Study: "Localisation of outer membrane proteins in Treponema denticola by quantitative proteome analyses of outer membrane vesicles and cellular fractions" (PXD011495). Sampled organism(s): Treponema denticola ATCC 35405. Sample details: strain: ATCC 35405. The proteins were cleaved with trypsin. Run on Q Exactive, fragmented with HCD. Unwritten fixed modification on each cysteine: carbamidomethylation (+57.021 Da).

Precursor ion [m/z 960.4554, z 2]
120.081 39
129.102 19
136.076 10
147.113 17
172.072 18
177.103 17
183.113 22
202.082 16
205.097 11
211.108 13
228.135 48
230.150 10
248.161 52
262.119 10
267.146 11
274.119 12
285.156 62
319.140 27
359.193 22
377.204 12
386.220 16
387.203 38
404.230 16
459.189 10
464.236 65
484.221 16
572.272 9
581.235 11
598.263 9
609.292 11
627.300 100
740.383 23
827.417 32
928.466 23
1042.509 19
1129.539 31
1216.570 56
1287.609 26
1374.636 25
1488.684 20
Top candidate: LNGFNSASSNTSIYSETK
Estimated probability: 0.99
Modifications: none
Elemental formula: C81H126N22O32
Matched intensity: 84%
Bond coverage: 16 of 17
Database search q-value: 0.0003
Protein match: VWFA domain-containing protein (TDE_2694, Q73J82)
Protein positions: 540-557
Protein's organism: Treponema denticola
Order not shown by the fragments: L1-N2
Marked peaks:
m/z 627.30: y5
m/z 464.24: y4
m/z 285.16: b3
m/z 1216.57: y11
m/z 248.16: y2
m/z 228.14: b2
m/z 120.08: immonium F
m/z 827.42: y7
m/z 1129.54: y10
m/z 319.14: NGF internal
m/z 1287.61: y12
m/z 1374.64: y13
m/z 740.38: y6
m/z 928.47: y8
m/z 359.19: y3-18
m/z 1488.68: y14
m/z 129.10: y1-18
m/z 1042.51: y9
m/z 172.07: NG internal
m/z 177.10: GF-28 internal
m/z 147.11: y1
m/z 202.08: NS internal
m/z 211.11: b2-17
m/z 377.20: y3
m/z 205.10: GF internal
m/z 609.29: y5-18
m/z 267.15: b3-18
m/z 262.12: FN internal
m/z 136.08: immonium Y
m/z 230.15: y2-18